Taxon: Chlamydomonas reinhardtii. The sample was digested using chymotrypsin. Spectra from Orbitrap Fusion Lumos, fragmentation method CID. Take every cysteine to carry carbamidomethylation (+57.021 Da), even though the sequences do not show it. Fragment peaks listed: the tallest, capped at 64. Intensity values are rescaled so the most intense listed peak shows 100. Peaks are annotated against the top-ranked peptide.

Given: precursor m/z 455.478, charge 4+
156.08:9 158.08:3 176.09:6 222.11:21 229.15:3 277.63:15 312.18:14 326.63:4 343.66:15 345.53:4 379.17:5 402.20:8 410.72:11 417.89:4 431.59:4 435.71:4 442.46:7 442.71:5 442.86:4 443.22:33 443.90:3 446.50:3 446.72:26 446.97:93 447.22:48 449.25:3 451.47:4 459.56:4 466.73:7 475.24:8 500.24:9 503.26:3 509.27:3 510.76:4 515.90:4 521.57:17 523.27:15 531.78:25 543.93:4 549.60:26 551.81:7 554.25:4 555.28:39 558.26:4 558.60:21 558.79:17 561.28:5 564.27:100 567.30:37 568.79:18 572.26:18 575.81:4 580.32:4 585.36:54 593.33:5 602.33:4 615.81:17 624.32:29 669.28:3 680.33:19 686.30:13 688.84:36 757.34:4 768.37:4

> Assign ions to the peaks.
156.08 is y1; 312.18 is y2; 443.22 is y3; 222.11 is y3 2+; 572.26 is y4; 686.30 is y5; 343.66 is y5 2+; 757.34 is y6; 379.17 is y6 2+; 435.71 is y7 2+; 500.24 is y8 2+; 521.57 is y12 3+; 564.27 is y13 3+; 410.72 is b6 2+; 475.24 is b7 2+; 531.78 is b8 2+; 567.30 is b9 2+; 624.32 is b10 2+; 688.84 is b11 2+; 459.56 is b11 3+; 555.28 is b13 3+; 554.25 is y4-H2O; 277.63 is y4-H2O 2+; 669.28 is y5-NH3; 402.20 is b6-NH3 2+; 466.73 is b7-NH3 2+; 523.27 is b8-NH3 2+; 558.79 is b9-NH3 2+; 615.81 is b10-NH3 2+; 680.33 is b11-NH3 2+

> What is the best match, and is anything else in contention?
KKERYDEIANEMRH, probability 99%